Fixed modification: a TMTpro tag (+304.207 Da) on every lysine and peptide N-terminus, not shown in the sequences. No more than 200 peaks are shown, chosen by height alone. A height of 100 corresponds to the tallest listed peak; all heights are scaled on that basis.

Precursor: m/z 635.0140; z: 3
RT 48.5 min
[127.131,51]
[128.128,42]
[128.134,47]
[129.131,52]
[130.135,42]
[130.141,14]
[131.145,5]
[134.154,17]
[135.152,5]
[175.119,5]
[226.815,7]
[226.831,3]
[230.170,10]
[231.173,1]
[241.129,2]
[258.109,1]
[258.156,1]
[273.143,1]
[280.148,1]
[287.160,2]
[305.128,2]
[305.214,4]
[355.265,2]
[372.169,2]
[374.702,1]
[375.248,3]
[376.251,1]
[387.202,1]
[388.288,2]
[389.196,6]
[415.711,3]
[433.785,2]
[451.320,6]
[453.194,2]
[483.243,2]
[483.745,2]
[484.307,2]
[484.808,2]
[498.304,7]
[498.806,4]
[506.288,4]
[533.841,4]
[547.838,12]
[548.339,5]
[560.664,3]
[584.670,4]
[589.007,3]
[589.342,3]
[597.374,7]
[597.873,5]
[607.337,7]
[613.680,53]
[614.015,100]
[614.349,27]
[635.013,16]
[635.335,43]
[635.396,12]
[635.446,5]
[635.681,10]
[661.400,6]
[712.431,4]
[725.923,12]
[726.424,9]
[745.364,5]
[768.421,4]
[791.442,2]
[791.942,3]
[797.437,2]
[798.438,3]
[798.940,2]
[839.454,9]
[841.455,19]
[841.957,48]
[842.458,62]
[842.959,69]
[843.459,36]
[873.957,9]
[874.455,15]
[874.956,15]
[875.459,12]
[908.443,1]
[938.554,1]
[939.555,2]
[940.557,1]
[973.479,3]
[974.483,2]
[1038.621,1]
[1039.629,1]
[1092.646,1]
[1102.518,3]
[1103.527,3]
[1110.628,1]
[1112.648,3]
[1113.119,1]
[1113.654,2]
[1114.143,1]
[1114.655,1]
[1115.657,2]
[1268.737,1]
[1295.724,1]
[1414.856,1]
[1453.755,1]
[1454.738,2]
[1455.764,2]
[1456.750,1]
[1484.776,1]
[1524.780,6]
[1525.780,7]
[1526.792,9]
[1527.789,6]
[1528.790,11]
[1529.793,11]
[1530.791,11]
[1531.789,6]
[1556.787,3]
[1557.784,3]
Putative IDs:
1) KEEVVGAEMM(+15.99)R (prob. 85%)
2) other (prob. 15%)
Formula: C68[13C]14H141N17[15N]4O25S2 | Theoretical neutral mass: 1902.0200 Da | Precursor error: +0.1 ppm | Intensity explained: 51% | Backbone bonds with an ion: 8 of 10 | Measured neutral mass: 1902.020 Da
Fragment matches:
127.131: reporter ion
128.128: reporter ion
128.134: reporter ion
129.131: reporter ion
130.135: reporter ion
130.141: reporter ion
131.145: reporter ion
134.154: reporter ion
135.152: reporter ion
175.119: y1
258.156: y2-64
305.128: y2-17
305.214: tag ion
389.196: y3-64
433.785: b2^2
453.194: y3
498.304: b3^2
498.806: b3^2 M+1
547.838: b4^2
548.339: b4^2 M+1
597.374: b5^2
597.873: b5^2 M+1
613.680: prec-64^3
614.015: prec-64^3 M+1
614.349: prec-64^3 M+2
635.013: prec^3
661.400: b7^2
725.923: b8^2
726.424: b8^2 M+1
745.364: y7-64
791.442: b9^2
791.942: b9^2 M+1
973.479: y9-64
974.483: y9-64 M+1
1102.518: y10-64
1103.527: y10-64 M+1

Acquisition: Cleavage enzyme: trypsin. Instrument used: Orbitrap Fusion Lumos.